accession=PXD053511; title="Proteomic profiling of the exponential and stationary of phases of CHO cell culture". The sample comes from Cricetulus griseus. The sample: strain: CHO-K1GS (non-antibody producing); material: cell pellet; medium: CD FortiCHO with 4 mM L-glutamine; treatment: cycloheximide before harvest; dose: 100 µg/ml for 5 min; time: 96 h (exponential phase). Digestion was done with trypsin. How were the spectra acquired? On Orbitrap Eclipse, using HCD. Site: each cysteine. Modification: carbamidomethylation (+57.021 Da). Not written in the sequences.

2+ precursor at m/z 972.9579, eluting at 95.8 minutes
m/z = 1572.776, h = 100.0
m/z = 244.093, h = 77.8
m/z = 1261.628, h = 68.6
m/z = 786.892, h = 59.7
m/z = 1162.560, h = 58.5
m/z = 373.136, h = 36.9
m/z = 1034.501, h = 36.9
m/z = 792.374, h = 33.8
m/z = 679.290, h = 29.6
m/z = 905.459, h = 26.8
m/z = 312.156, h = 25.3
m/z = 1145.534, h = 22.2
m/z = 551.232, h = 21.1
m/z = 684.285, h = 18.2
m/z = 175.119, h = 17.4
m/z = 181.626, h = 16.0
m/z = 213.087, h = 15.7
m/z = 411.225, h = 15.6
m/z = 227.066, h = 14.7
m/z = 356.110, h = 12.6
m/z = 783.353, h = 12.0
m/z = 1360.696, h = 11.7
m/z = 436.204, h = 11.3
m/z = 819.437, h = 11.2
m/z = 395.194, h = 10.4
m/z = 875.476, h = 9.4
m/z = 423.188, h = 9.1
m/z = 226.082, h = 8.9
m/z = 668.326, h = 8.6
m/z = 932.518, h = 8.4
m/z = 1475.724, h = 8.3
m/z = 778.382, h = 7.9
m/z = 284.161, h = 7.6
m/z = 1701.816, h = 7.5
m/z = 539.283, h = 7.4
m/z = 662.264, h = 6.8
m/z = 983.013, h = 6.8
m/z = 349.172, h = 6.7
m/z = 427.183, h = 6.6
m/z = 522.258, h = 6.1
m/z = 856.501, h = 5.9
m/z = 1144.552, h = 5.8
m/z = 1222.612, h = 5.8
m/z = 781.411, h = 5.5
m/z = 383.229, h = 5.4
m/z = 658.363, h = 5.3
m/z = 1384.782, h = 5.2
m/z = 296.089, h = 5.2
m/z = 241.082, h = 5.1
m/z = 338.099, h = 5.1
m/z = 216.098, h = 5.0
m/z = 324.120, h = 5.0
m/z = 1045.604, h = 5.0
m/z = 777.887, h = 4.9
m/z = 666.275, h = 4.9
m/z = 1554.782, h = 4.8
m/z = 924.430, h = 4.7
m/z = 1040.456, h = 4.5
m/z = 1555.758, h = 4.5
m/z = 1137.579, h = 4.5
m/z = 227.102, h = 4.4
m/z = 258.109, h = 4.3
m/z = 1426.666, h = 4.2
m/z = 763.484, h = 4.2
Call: DQEPDVVQELLQDSSDK (0.99)
Modifications: none
Formula: C80H129N21O35
Precursor error: +2.7 ppm
Backbone bonds with an ion: 13 of 16
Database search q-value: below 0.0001
Source protein: ubiquitinyl hydrolase 1 (Usp36, A0A8C2MV67)
Taxon: Cricetulus griseus
Observed mass: 1943.901 Da
Order not fixed by the main ion series: D1-Q2, S15-K17
Explained peaks: 349.172 y3+, 436.204 y4+, 551.232 y5+, 679.290 y6+, 792.374 y7+, 905.459 y8+, 1034.501 y9+, 1162.560 y10+, 1261.628 y11+, 1360.696 y12+, 1475.724 y13+, 1572.776 y14+, 786.892 y14++, 1701.816 y15+, 244.093 b2+, 373.136 b3+, 684.285 b6+, 783.353 b7+, 1040.456 b9+, 662.264 y6-NH3+, 1144.552 y10-H2O+, 1145.534 y10-NH3+, 1555.758 y14-NH3+, 777.887 y14-H2O++, 778.382 y14-NH3++, 226.082 b2-H2O+, 227.066 b2-NH3+, 356.110 b3-NH3+, 666.275 b6-H2O+, 216.098 a2+, 213.087 internal PD, 227.102 internal EP, 258.109 internal QE, 312.156 internal PDV, 411.225 internal PDVV, 539.283 internal PDVVQ, 668.326 internal PDVVQE
Looks chimeric with: TQDGTGPELILPASIEFR, 2+, precursor 972.51. Ions: 175.119 y1+, 819.437 y7+, 932.518 y8+, 1045.604 y9+, 1384.782 y12+